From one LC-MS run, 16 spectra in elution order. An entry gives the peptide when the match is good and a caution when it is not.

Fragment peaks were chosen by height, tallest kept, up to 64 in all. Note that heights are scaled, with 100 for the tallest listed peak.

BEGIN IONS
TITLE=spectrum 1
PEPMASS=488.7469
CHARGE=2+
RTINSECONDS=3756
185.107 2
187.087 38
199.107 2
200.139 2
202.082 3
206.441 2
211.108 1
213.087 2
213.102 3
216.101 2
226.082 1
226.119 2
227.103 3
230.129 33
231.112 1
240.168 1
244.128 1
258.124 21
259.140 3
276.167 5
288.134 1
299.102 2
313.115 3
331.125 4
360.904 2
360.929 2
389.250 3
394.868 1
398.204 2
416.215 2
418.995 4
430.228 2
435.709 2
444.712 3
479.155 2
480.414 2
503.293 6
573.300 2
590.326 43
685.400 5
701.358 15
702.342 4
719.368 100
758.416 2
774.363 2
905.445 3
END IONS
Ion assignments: y6 at 719.368; y5 at 590.326; a2 at 230.129; b2 at 258.124; y6-H2O at 701.358; y4 at 503.293; y2 at 276.167; internal ESN at 331.125; y6-NH3 at 702.342; y2-NH3 at 259.140; y7-NH3++ at 444.712; y7 at 905.445; internal SN at 202.082; internal ESN-H2O at 313.115; y3 at 389.250; internal SNIT at 416.215; y5-NH3 at 573.300
Proposed sequence: AWESNITR (0.99)
Formula: C42H65N13O14 | Mass error: +1.9 ppm | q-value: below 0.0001

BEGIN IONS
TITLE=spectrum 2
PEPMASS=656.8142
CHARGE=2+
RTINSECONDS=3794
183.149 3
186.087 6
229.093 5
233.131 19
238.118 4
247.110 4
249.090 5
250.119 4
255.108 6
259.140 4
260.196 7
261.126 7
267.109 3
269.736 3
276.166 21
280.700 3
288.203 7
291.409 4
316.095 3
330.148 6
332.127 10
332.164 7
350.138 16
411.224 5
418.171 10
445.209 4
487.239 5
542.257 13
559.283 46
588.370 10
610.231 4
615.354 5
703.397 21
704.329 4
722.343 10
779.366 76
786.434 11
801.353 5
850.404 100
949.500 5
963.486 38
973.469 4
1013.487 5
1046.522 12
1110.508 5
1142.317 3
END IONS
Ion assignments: y8 at 850.404; y7 at 779.366; y5 at 559.283; y9 at 963.486; y2 at 276.166; internal M[+15.9949]I-CO at 233.131; b3 at 350.138; y5-NH3 at 542.257; y10-CH4SO at 1046.522; b3-H2O at 332.127; y6 at 722.343; internal M[+15.9949]I at 261.126; internal M[+15.9949]IA at 332.164; internal TM[+15.9949] at 249.090; y2-NH3 at 259.140; y6-H2O at 704.329; b4-H2O at 445.209
Proposed sequence: TTM[+15.9949]IAGYPGETR (0.99)
Formula: C55H89N15O20S | Mass error: +0.7 ppm | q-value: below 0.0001

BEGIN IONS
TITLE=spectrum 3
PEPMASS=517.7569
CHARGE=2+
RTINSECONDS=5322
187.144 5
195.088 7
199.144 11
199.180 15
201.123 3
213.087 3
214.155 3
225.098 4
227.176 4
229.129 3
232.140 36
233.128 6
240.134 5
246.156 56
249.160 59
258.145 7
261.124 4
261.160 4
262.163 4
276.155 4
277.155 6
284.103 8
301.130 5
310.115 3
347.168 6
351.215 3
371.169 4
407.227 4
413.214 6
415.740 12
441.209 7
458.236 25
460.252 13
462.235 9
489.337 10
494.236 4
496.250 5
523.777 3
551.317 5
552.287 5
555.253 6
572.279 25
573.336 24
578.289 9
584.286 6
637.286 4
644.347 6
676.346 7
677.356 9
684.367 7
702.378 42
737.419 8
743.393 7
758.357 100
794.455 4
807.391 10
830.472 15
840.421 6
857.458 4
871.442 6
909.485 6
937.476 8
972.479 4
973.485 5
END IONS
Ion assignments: y6 at 758.357; a2 at 249.160; y2 at 246.156; y5 at 572.279; y4 at 458.236; y4-NH3 at 441.209; b2 at 277.155; y7 at 871.442; y5-NH3 at 555.253; internal WN at 301.130; y6-NH3++ at 371.169; internal PD at 213.087; y2-NH3 at 229.129
Proposed sequence: YIWNPDAR (0.99)
Formula: C48H67N13O13 | Mass error: +1.1 ppm | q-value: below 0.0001
Probably co-isolated: GFKEIIDGR (2+, m/z 517.78): y2 at 232.140; y3 at 347.168; y4 at 460.252; b4 at 462.235; y5 at 573.336; y6 at 702.378; y7 at 830.472

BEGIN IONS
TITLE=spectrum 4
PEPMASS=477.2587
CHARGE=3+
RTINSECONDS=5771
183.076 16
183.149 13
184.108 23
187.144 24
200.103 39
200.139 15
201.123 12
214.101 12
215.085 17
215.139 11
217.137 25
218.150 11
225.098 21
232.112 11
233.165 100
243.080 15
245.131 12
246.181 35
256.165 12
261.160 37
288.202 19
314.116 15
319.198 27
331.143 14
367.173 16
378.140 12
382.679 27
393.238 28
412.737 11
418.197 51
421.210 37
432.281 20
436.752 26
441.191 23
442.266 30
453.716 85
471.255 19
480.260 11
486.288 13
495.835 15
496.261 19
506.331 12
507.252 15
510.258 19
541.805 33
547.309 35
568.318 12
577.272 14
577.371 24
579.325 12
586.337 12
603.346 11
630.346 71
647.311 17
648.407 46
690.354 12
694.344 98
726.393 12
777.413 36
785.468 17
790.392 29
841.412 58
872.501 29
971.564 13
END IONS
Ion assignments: b9-H2O++ at 453.716; b8-H2O++ at 418.197; y6 at 648.407; y2 at 246.181; y10-NH3++ at 541.805; y8 at 872.501; y7++ at 393.238; b7-H2O++ at 382.679; y8++ at 436.752; y5 at 577.371; b4-H2O at 441.191; parent-H2O+++ at 471.255; b10-H2O++ at 510.258; y7 at 785.468; internal SHAA at 367.173; b2-NH3 at 243.080; b3-NH3 at 314.116; b3 at 331.143; y9 at 971.564; y9++ at 486.288; internal AAL at 256.165; y4 at 506.331; a2 at 232.112
Proposed sequence: QMAQVSHAALFVK (0.99)
Formula: C64H104N18O17S | Mass error: -0.3 ppm | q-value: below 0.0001

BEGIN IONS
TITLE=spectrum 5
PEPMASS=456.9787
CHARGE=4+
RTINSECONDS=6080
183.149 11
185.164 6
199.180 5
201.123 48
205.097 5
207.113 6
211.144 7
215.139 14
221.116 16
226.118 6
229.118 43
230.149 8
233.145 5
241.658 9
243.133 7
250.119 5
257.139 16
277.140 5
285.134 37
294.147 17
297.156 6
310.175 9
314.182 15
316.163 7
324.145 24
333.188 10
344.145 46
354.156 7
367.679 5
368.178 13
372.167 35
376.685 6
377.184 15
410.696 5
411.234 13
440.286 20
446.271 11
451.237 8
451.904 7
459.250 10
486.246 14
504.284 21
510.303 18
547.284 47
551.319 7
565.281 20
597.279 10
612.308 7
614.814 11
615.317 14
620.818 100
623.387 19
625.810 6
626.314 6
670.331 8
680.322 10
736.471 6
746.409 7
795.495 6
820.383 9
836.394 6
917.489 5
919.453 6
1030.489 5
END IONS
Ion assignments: b2 at 285.134; b3 at 372.167; y8++ at 565.281; a2 at 257.139; y9++ isotope at 615.317; y9++ at 614.814; b5 at 597.279; y2 at 310.175; y10-NH3++ at 670.331; b3-H2O at 354.156; y6 at 836.394
Proposed sequence: HFSPQVHRPEWNYK (0.90)
Formula: C85H117N25O21 | Mass error: +0.1 ppm | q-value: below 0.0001

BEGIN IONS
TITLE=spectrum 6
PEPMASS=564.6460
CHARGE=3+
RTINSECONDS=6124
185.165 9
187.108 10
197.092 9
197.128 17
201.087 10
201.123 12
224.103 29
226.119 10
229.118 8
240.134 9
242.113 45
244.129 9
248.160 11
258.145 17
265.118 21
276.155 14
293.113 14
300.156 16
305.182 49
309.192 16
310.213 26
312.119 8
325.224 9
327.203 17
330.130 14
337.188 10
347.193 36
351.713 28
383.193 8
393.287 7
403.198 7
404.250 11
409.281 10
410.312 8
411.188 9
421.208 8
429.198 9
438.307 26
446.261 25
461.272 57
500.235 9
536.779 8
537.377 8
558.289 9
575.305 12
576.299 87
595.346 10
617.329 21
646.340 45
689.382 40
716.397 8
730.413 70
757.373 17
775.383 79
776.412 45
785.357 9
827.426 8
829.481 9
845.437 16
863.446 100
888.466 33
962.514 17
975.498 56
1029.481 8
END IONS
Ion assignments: y9 at 863.446; y6 at 576.299; b6 at 730.413; y5 at 461.272; y3 at 305.182; y8 at 776.412; y7 at 689.382; internal PVL at 310.213; internal KPVL at 438.307; a2 at 265.118; b5 at 617.329; internal EK at 258.145; y10 at 962.514; internal PV at 197.128; y9-H2O at 845.437; b2 at 293.113; internal SI at 201.123; y4 at 404.250; y2 at 248.160; internal PVLV at 409.281; internal VS at 187.108; internal KPV at 325.224; internal EK-H2O at 240.134; b7 at 829.481; y6-H2O at 558.289; b3 at 421.208; internal ID at 229.118; b3-H2O at 403.198
Proposed sequence: YEKPVLVSSIDGVGTK (0.99)
Formula: C76H126N18O25 | Mass error: +1.2 ppm | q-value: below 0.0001

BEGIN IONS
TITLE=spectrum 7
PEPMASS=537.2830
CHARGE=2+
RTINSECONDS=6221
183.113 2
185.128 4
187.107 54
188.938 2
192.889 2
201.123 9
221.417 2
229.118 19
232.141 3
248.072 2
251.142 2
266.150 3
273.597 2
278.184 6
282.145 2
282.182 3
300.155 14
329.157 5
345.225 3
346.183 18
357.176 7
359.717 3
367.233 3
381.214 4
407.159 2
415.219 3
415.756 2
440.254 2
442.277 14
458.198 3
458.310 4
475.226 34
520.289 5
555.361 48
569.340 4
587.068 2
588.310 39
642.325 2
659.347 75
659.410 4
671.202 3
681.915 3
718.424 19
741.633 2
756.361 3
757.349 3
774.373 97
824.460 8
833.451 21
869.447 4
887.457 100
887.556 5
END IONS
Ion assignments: y8 at 887.457; y7 at 774.373; y6 at 659.347; b2 at 187.107; y5 at 588.310; y4 at 475.226; internal LD at 229.118; y3 at 346.183; internal LDA at 300.155; internal LD-CO at 201.123; y3-NH3 at 329.157; internal AL at 185.128; y8-H2O at 869.447; y7-H2O at 756.361; b3-H2O at 282.182; b4 at 415.219; y4-NH3 at 458.198; y2 at 232.141; y7-NH3 at 757.349; y6-NH3 at 642.325
Proposed sequence: SVLDALENGR (0.99)
Formula: C44H76N14O17 | Mass error: +0.1 ppm | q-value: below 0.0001
Probably co-isolated: AGLDYPIAVR (2+, m/z 537.80): y3 at 345.225; b4 at 357.176; y4 at 458.310; y5 at 555.361; y6 at 718.424; y7 at 833.451

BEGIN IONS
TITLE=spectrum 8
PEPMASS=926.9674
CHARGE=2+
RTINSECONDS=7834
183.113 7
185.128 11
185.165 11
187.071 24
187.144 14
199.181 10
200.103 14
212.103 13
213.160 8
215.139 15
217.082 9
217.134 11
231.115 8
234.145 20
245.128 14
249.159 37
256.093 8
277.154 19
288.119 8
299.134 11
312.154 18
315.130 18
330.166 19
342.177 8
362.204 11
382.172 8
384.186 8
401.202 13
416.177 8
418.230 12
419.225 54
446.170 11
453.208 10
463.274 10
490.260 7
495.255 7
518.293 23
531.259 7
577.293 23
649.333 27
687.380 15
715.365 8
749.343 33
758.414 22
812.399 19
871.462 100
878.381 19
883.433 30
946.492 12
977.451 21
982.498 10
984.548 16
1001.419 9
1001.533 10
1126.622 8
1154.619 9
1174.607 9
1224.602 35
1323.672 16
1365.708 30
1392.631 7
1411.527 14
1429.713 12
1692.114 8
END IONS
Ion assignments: y8 at 871.462; a2 at 249.159; y13-CH4SO at 1365.708; b2 at 277.154; y9 at 984.548; y6 at 687.380; y2-NH3 at 245.128; y13 at 1429.713; internal PNS at 299.134; internal PNSM[+15.9949] at 446.170; y11-CH4SO at 1154.619; y13++ at 715.365
Proposed sequence: YIFPNSM[+15.9949]LPSPSQISR (0.90)
Formula: C83H129N21O25S | Mass error: +0.7 ppm | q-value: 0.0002
Probably co-isolated: LTDAQVGNAVAYMVGQSK (2+, m/z 926.46): b2 at 215.139; y2 at 234.145; b3 at 330.166; y3 at 362.204; b4 at 401.202; y4 at 419.225; y5 at 518.293; y6 at 649.333; y7 at 812.399; y8 at 883.433; y9 at 982.498; y12 at 1224.602; y13 at 1323.672

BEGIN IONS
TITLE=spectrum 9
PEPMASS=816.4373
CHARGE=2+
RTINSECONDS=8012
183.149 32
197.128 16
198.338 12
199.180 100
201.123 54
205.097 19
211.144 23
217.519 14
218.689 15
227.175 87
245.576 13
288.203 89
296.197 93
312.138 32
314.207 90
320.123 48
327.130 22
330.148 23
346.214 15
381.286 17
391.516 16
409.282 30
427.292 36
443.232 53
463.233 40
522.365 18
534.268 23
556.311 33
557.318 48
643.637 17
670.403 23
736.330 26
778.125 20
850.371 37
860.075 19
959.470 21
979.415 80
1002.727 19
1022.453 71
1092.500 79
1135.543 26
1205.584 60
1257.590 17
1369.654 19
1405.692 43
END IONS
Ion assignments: a2 at 199.180; b3-H2O at 296.197; b3 at 314.207; b2 at 227.175; y9 at 979.415; y10 at 1092.500; y11 at 1205.584; y2-NH3 at 201.123; y13 at 1405.692; y4 at 463.233; y8 at 850.371; b4 at 427.292; b4-H2O at 409.282; y7 at 736.330; y5 at 534.268; b5-H2O at 522.365
Proposed sequence: ILSILIENDSAMNAK (0.99)
Formula: C70H122N18O24S | Mass error: +0.0 ppm | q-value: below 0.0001

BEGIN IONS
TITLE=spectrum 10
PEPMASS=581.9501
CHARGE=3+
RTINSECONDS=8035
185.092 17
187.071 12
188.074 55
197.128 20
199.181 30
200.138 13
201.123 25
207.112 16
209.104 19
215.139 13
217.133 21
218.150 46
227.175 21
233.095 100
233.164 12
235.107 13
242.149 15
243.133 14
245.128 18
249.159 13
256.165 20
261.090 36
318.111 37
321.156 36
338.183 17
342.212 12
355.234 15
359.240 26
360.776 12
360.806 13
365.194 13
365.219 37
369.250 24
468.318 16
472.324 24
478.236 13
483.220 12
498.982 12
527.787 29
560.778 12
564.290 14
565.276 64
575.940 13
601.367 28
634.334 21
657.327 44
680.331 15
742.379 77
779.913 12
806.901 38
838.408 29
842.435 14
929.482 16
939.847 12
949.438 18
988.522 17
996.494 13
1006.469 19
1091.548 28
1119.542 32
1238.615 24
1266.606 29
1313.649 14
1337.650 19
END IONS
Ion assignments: a2 at 233.095; y14++ at 742.379; y2 at 218.150; y12++ at 657.327; y15++ at 806.901; y3 at 365.219; b3 at 318.111; b2 at 261.090; y9++ at 527.787; y2-NH3 at 201.123; y11-H2O at 1238.615; y12 at 1313.649; y2-H2O at 200.138
Proposed sequence: MEGLGSDDRFASIFAK (0.90)
Formula: C76H118N20O25S | Mass error: -0.7 ppm | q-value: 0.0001

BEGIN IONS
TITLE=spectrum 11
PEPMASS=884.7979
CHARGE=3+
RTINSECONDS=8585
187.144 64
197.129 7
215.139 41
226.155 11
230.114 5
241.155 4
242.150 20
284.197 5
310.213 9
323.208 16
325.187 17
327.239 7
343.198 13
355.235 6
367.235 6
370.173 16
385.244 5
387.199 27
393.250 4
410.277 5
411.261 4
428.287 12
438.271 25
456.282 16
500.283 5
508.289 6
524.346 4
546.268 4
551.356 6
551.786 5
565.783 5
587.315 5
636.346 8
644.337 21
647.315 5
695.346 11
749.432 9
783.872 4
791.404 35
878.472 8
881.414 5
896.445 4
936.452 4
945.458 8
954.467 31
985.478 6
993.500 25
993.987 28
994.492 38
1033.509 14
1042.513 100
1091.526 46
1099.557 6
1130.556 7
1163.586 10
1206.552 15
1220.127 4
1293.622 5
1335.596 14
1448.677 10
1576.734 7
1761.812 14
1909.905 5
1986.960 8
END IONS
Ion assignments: y18++ at 1042.513; a2 at 187.144; y9 at 1091.526; b2 at 215.139; y17++ isotope at 994.492; y7 at 791.404; y8 at 954.467; y17++ at 993.987; y3 at 387.199; b5-H2O at 438.271; y6 at 644.337; internal QL at 242.150; internal PPK at 323.208; b5 at 456.282; y3-NH3 at 370.173; y10 at 1206.552; y11 at 1335.596; y18-H2O++ at 1033.509; y15 at 1761.812; a5 at 428.287; internal PK at 226.155; y12 at 1448.677; b3-H2O at 310.213; y16++ at 945.458; y17 at 1986.960; internal PPKGQQ at 636.346; y13 at 1576.734; b2-H2O at 197.129; b4-H2O at 367.235; b6-H2O at 551.356; internal LLGA at 355.235; y17-NH3++ at 985.478; internal PPKGQ at 508.289; y5 at 587.315; y15++ at 881.414; b4 at 385.244; y4 at 500.283; internal LLG at 284.197; y9++ at 546.268; y8-H2O at 936.452
Proposed sequence: TLLGALPPKGQQLEDHYFGSIPDR (0.99)
Formula: C120H186N32O36 | Mass error: +0.4 ppm | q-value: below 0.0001

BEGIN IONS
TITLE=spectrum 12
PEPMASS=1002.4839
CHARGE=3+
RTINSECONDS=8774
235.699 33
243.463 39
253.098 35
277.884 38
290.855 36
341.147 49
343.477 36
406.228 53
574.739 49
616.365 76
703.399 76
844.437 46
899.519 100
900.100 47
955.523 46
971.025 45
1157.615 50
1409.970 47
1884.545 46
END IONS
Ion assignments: y9 at 899.519; y7 at 703.399; y6 at 616.365; y4 at 406.228; y11 at 1157.615; internal GPAD at 341.147
Proposed sequence: LVHQYM[+15.9949]NTMNGPADFLEEPVSPITGTK (0.30); alternatively LVHQYMNTM[+15.9949]NGPADFLEEPVSPITGTK (0.30)

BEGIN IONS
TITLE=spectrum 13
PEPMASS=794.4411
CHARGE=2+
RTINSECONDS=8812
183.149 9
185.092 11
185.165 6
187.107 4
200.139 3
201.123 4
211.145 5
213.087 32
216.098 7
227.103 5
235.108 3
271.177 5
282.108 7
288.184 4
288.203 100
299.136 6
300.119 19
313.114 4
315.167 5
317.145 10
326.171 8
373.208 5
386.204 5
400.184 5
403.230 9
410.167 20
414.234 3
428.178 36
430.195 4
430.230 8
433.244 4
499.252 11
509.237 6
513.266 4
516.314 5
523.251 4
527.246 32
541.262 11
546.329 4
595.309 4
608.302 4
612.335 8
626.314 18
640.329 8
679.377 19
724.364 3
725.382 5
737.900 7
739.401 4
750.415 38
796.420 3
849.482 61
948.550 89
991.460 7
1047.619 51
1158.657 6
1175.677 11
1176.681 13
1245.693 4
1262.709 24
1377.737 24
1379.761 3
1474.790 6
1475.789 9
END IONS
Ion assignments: y2 at 288.203; y8 at 948.550; y7 at 849.482; y9 at 1047.619; y6 at 750.415; internal PDSQ at 428.178; internal PD at 213.087; internal PDSQV at 527.246; y11 at 1262.709; y12 at 1377.737; internal PDS at 300.119; y5 at 679.377; internal PDSQVV at 626.314; y10 isotope at 1176.681; internal PD-CO at 185.092; y10 at 1175.677; b5 at 541.262; y13 isotope at 1475.789; a2 at 183.149; y3 at 403.230; a6 at 612.335; b6 at 640.329; b3 at 326.171; internal PDS-H2O at 282.108; y13++ at 737.900; internal SQ at 216.098; y10-NH3 at 1158.657; y13 at 1474.790; y3-NH3 at 386.204; internal SQV at 315.167; y2-NH3 at 271.177; y4 at 516.314; b2 at 211.145; b7 at 739.401; b5-H2O at 523.251; a5 at 513.266; y11-NH3 at 1245.693; internal VVAY at 433.244; internal DSQV at 430.195; internal SQVV at 414.234; internal AY at 235.108
Proposed sequence: IPDSQVVVAYIDLR (0.99)
Formula: C72H118N18O22 | Mass error: +0.5 ppm | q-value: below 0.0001

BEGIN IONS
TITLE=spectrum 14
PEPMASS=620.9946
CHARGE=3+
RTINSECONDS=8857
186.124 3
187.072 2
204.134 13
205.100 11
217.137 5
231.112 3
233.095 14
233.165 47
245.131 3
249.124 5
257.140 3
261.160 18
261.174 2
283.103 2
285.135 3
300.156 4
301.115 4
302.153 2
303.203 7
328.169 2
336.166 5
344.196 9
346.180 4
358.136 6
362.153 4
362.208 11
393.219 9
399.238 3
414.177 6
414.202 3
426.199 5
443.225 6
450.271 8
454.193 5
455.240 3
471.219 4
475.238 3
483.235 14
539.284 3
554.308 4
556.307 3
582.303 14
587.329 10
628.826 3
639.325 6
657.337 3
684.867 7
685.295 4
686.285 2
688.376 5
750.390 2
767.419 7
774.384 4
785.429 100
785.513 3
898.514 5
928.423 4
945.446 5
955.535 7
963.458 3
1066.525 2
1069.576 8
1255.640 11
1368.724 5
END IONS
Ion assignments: y7 at 785.429; a2 at 233.165; b2 at 261.160; internal PTHF at 483.235; internal PTHFV at 582.303; internal TM at 233.095; y2 at 204.134; b3 at 362.208; internal TM-CO at 205.100; y12 at 1255.640; y5 at 587.329; y7++ at 393.219; b3-H2O at 344.196; y4 at 450.271; y10 at 1069.576; y7-H2O at 767.419; y9 at 955.535; y13++ at 684.867; y3 at 303.203; internal PTHFVG at 639.325; internal GENG at 358.136; internal ML-CO at 217.137; internal PTH at 336.166; b9-H2O at 945.446; y13 at 1368.724; y6 at 688.376; internal FT at 249.124; y8 at 898.514; internal TML at 346.180; internal LGE at 300.156; b7-H2O at 774.384; internal GEN at 301.115; internal FT-H2O at 231.112; b9 at 963.458; internal HF at 285.135; internal ML at 245.131; y2-H2O at 186.124; internal HF-CO at 257.140; b4-H2O at 475.238; internal GE at 187.072; y14++ at 750.390; internal GEN-H2O at 283.103; internal TML-H2O at 328.169; internal MLG at 302.153
Proposed sequence: LFTMLGENGIPTHFVGK (0.99)
Formula: C86H133N21O23S | Mass error: +0.8 ppm | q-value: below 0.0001

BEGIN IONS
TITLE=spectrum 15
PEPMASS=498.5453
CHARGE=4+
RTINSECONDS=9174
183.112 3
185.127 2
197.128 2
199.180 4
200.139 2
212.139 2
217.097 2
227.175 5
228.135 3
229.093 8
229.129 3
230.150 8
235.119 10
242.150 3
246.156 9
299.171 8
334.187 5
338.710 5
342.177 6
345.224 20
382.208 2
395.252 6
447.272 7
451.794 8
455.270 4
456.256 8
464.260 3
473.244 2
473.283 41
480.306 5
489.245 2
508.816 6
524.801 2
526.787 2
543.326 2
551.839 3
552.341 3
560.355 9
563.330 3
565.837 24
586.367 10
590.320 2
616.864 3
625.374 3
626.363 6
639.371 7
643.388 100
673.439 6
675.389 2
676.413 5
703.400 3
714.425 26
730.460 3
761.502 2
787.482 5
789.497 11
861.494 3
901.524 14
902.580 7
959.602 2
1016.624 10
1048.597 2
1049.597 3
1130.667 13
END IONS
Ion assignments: y6 at 643.388; y4 at 473.283; y7 at 714.425; b11++ at 565.837; y3 at 345.224; b11 at 1130.667; b7 at 789.497; b10 at 1016.624; y5 at 586.367; internal PH at 235.119; internal PHVLI at 560.355; y2 at 246.156; internal GLQ at 299.171; b2 at 230.150; internal GGN at 229.093; b8++ at 451.794; y4-NH3 at 456.256; b8 at 902.580; b12++ at 639.371; internal PHVL at 447.272; internal LGGN at 342.177; b7++ at 395.252; internal PHVLIL at 673.439; b10++ at 508.816; y6-NH3 at 626.363; internal PHV at 334.187; b6++ at 338.710; internal LI at 227.175; b9++ at 480.306; b6 at 676.413; y4-H2O at 455.270; internal LI-CO at 199.180; b14++ at 703.400; y2-NH3 at 229.129; internal LQ at 242.150; internal QV at 228.135; b4 at 464.260; y8 at 861.494; b5 at 563.330; b9 at 959.602; internal QV-CO at 200.139; a7 at 761.502; b2-H2O at 212.139
Proposed sequence: TKPHVLILGGNFAGLQVAR (0.99)
Formula: C91H151N27O23 | Mass error: +2.2 ppm | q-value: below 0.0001

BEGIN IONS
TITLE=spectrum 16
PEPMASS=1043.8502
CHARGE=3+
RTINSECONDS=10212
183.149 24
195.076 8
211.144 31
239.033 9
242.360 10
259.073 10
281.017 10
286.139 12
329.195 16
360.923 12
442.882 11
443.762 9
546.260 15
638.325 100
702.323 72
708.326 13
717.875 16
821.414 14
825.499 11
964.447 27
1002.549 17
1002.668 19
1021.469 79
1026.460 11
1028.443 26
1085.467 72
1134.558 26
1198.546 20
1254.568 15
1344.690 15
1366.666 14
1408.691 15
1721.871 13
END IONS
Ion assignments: y6-CH4SO at 638.325; y10-CH4SO at 1021.469; y6 at 702.323; y10 at 1085.467; y9-CH4SO at 964.447; y9 at 1028.443; y11-CH4SO at 1134.558; y11 at 1198.546; y3 at 329.195; b5 at 546.260; y13-CH4SO at 1344.690; y13 at 1408.691; b12 at 1366.666; b16 at 1721.871; b3 at 286.139; b9 at 1026.460
Proposed sequence: GDIM[+15.9949]LIDDHINLLGANPLIGPNDPEM[+15.9949]GPR (0.90)
Formula: C134H217N37O45S2 | Mass error: +0.5 ppm | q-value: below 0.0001

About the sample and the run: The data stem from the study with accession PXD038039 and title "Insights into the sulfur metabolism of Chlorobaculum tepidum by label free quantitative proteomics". Sample source (organism): Chlorobaculum tepidum TLS. The sample: material: whole cell lysate; time: 20 hours post incubation. Digested with trypsin. Fragmented using HCD.